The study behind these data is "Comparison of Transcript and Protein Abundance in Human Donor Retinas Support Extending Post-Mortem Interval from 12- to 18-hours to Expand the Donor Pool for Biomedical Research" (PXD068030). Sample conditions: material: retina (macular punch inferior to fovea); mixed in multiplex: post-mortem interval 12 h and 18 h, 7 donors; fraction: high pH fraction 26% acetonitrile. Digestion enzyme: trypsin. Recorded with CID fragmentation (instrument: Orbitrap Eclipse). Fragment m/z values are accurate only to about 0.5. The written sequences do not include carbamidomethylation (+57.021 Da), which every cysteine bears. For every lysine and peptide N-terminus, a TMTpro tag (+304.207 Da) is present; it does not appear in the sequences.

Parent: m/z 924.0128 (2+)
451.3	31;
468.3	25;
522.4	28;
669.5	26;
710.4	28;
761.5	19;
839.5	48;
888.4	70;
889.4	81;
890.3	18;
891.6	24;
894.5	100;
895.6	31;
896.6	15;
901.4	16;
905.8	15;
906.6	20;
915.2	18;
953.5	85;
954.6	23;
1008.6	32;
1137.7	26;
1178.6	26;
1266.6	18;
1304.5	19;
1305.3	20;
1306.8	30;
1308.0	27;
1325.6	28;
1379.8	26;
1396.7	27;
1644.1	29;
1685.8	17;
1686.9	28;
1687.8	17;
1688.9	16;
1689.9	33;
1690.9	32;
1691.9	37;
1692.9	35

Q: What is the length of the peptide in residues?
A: It has 10 residues.

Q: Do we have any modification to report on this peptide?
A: No modification to report.

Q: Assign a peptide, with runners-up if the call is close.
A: YLEENPQFAK
How sure: 0.99

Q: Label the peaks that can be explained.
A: y(1) at 451.3; b(1) at 468.3; y(2) at 522.4; y(3) at 669.5; b(3) at 710.4; b(4) at 839.5; y(5) at 894.5; y(5) iso1 at 895.6; precursor-H2O^2+ at 915.2; b(5) at 953.5; b(5) iso1 at 954.6; y(6) at 1008.6; y(7) at 1137.7; b(7) at 1178.6; y(8) at 1266.6; b(8) at 1325.6; y(9) at 1379.8; b(9) at 1396.7

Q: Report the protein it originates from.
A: Cone cGMP-specific 3',5'-cyclic phosphodiesterase subunit alpha' (PDE6C, P51160), residues 12 to 21.

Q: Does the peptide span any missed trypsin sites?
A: Zero.